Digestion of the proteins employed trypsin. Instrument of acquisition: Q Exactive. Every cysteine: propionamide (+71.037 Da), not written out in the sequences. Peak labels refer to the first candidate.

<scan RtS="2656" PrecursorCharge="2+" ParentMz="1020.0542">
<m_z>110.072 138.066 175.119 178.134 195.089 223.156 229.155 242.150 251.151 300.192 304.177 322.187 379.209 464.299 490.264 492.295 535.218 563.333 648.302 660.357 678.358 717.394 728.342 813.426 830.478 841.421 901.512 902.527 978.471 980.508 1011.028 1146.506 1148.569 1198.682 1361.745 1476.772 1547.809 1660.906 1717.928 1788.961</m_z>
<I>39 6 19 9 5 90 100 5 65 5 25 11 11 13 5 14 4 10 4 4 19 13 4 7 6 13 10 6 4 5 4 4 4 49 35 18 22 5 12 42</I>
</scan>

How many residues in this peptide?
20 residues long.

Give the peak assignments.
175.119 [y1], 490.264 [y4], 717.394 [y7], 830.478 [y8], 901.512 [y9], 1198.682 [y12], 1361.745 [y13], 1476.772 [y14], 1547.809 [y15], 1660.906 [y16], 1717.928 [y17], 1788.961 [y18], 251.151 [b2], 322.187 [b3], 379.209 [b4], 492.295 [b5], 563.333 [b6], 678.358 [b7], 841.421 [b8], 304.177 [b3-H2O], 223.156 [a2], 464.299 [a5], 813.426 [a8], 242.150 [int(IAG)], 110.072 [Imm-H]

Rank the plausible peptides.
HIAGLADYPTVAIGGISIDR
Probability: 99%

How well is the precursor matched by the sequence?
Calculated m/z 1020.0496 implies an error of +4.5 ppm.